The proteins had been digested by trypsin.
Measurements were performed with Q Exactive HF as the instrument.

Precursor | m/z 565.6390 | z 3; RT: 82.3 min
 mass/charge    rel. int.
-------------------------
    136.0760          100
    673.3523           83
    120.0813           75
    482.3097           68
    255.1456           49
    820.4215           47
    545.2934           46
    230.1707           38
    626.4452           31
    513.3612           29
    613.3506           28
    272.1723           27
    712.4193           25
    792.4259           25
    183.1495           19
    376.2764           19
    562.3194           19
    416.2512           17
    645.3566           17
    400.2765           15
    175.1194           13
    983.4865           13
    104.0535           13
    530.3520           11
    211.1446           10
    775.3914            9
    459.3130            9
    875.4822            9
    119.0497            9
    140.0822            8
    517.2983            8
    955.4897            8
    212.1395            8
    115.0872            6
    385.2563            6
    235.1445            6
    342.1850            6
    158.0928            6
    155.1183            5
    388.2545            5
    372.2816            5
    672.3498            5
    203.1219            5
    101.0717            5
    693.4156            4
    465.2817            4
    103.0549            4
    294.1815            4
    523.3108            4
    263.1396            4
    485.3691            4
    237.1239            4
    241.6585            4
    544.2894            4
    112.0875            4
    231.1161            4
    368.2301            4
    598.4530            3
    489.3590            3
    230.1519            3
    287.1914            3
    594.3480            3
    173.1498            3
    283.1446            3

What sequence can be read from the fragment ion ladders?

The neutral mass of the precursor (m/z 565.6390, 3+) is 1693.895 Da.

Start at 19.018 (water plus a proton) and follow the y series from the C-terminus:
y1 175.1194: +156.1016 = R
y2 272.1723: +97.0529 = P
y3 385.2563: +113.0840 = L/I
y4 482.3097: +97.0534 = P
y5 613.3506: +131.0409 = M
y6 712.4193: +99.0687 = V
y7 875.4822: +163.0629 = Y
The whole peptide (MH+) lies 819.42 above the last y ion, matching residues left unassigned

b-ion ladder, read starting at the N-terminus, from a single proton (1.007):
b1 416.2512: +415.2439 = W with the terminal +229.16
b2 545.2934: +129.0422 = E
b3 673.3523: +128.0589 = Q
b4 820.4215: +147.0692 = F
b5 983.4865: +163.0650 = Y

Record: peptide [TMT6plex]-WEQFYVMPLPR, matched; mass 1693.885 Da, calculated. These steps cannot tell L from I.

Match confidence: high
Identified fragments: {"136.08": "imm Y", "673.35": "b3", "120.08": "imm F", "482.31": "y4", "255.15": "y2-NH3", "820.42": "b4", "545.29": "b2", "230.17": "tag ion", "613.35": "y5", "272.17": "y2", "712.42": "y6", "792.43": "a4", "183.15": "internal PL-CO", "416.25": "b1", "645.36": "a3", "175.12": "y1", "983.49": "b5", "104.05": "imm M", "211.14": "internal PL", "875.48": "y7", "517.30": "a2", "955.49": "a5", "385.26": "y3", "235.14": "internal YV-CO", "342.19": "internal MPL", "158.09": "y1-NH3", "388.25": "a1", "203.12": "internal VM-CO", "101.07": "imm Q", "465.28": "y4-NH3", "263.14": "internal YV", "241.66": "y4++", "112.09": "imm R-NH3", "231.12": "internal VM", "368.23": "y3-NH3"}